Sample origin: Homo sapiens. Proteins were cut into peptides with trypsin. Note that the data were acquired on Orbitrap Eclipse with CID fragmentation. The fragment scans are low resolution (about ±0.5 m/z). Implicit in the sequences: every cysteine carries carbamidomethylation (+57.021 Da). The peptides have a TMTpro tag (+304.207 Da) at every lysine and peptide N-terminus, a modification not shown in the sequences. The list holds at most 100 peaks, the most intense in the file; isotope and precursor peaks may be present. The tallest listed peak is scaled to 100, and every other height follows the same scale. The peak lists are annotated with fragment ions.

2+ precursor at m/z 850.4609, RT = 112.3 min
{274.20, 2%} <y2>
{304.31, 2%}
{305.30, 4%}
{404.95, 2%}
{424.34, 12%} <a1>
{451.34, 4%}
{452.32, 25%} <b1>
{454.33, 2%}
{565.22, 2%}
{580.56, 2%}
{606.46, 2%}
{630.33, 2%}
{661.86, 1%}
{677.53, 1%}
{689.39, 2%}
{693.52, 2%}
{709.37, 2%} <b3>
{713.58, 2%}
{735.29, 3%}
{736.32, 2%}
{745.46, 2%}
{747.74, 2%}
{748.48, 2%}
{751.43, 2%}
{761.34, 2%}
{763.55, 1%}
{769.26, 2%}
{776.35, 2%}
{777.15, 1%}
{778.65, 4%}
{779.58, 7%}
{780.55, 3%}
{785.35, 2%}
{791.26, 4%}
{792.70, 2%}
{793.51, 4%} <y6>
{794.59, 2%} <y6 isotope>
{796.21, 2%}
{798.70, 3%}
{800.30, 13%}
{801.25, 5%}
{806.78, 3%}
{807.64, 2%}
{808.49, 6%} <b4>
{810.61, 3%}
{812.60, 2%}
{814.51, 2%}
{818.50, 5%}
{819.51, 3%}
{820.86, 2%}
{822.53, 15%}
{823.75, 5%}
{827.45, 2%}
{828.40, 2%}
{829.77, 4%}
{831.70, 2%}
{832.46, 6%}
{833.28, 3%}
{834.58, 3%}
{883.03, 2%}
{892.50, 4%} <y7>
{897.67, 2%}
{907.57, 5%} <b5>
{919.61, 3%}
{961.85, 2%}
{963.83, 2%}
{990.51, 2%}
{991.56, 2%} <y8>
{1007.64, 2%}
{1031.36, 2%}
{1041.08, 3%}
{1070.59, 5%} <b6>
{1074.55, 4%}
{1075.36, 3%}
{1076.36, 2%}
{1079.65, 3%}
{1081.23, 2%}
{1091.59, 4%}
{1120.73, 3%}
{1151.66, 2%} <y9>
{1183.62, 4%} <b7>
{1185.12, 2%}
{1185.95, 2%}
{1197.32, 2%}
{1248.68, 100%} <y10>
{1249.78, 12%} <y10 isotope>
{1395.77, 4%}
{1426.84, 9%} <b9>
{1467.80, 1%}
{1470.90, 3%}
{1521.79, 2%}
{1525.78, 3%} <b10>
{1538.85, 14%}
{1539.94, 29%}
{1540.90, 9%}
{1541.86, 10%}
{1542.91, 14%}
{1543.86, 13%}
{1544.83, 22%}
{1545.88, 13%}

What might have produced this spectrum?
FPCVVYINEVR
Match confidence: 99%

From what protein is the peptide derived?
Protein virilizer homolog (VIRMA, Q69YN4), residues 31 to 41.

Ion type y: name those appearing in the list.
y2, y6, y7, y8, y9 and y10.